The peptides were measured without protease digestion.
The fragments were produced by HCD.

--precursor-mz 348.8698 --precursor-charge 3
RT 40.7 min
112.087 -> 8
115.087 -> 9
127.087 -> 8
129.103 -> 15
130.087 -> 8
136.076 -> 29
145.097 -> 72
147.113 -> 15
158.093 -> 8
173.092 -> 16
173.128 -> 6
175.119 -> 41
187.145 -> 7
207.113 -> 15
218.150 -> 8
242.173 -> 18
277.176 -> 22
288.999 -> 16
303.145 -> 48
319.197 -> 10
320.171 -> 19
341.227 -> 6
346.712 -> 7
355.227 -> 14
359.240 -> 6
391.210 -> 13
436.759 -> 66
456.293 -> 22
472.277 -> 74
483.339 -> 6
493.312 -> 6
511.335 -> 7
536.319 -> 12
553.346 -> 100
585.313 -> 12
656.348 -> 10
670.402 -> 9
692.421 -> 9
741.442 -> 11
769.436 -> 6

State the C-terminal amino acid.
Arginine, i.e. R.

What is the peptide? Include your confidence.
TAYRPPALR
Est. probability: 99%

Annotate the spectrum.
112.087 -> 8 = imm(R-NH3)
115.087 -> 9 = none
127.087 -> 8 = none
129.103 -> 15 = none
130.087 -> 8 = none
136.076 -> 29 = imm(Y)
145.097 -> 72 = a2
147.113 -> 15 = none
158.093 -> 8 = y1-NH3
173.092 -> 16 = b2
173.128 -> 6 = none
175.119 -> 41 = y1
187.145 -> 7 = none
207.113 -> 15 = none
218.150 -> 8 = none
242.173 -> 18 = none
277.176 -> 22 = y5^2
288.999 -> 16 = none
303.145 -> 48 = none
319.197 -> 10 = none
320.171 -> 19 = int(YR)
341.227 -> 6 = y3-H2O
346.712 -> 7 = y6-NH3^2
355.227 -> 14 = y6^2
359.240 -> 6 = y3
391.210 -> 13 = int(AYR)
436.759 -> 66 = y7^2
456.293 -> 22 = y4
472.277 -> 74 = y8^2
483.339 -> 6 = none
493.312 -> 6 = none
511.335 -> 7 = none
536.319 -> 12 = y5-NH3
553.346 -> 100 = y5
585.313 -> 12 = none
656.348 -> 10 = none
670.402 -> 9 = none
692.421 -> 9 = y6-NH3
741.442 -> 11 = none
769.436 -> 6 = none